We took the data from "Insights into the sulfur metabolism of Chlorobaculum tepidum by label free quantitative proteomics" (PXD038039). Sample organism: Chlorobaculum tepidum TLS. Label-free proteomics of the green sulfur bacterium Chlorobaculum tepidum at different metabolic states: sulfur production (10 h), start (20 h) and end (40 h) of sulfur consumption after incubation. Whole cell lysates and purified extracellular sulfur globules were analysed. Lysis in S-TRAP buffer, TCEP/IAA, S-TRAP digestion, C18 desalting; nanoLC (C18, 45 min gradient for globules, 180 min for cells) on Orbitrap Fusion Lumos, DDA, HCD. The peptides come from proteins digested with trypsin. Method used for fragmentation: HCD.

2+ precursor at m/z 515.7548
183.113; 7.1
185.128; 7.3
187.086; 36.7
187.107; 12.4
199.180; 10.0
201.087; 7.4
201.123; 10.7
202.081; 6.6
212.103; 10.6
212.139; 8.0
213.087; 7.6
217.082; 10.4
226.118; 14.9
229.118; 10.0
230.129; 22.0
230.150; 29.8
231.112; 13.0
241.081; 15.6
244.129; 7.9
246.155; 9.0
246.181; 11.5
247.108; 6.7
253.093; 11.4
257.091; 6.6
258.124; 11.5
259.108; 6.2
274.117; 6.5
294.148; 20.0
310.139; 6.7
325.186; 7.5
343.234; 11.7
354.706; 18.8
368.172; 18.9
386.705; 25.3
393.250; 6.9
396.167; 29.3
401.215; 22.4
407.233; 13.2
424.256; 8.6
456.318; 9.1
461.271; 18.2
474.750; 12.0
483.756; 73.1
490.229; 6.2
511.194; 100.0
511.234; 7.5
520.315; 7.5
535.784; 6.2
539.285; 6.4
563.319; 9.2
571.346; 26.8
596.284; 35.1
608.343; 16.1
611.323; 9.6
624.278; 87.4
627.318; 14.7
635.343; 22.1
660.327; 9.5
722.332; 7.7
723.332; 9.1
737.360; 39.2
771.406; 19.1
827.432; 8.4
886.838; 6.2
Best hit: (pyro)-QFHDILM(ox)K [confident]
Modified residues: cyclisation to pyroglutamate on the N-terminus and oxidation on M7
Molecular formula: C47H71N11O13S
Precursor mass error: -0.3 ppm
Explained intensity: 55%
Cleavages seen: 5 of 7
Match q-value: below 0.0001
From protein: Bacteriochlorophyll a protein (fmoA, Q46393)
Position in protein: 144-151
Taxon: Chlorobaculum tepidum
Neutral mass: 1029.495 Da
Interpreted peaks:
294.15 → y2
407.23 → y3
520.32 → y4
635.34 → y5
386.71 → y6²⁺
259.11 → b2
396.17 → b3
511.19 → b4
624.28 → b5
737.36 → b6
230.15 → y2-CH4SO
343.23 → y3-CH4SO
456.32 → y4-CH4SO
571.35 → y5-CH4SO
354.71 → y6-CH4SO²⁺
231.11 → a2
368.17 → a3
596.28 → a5
483.76 → precursor-CH4SO²⁺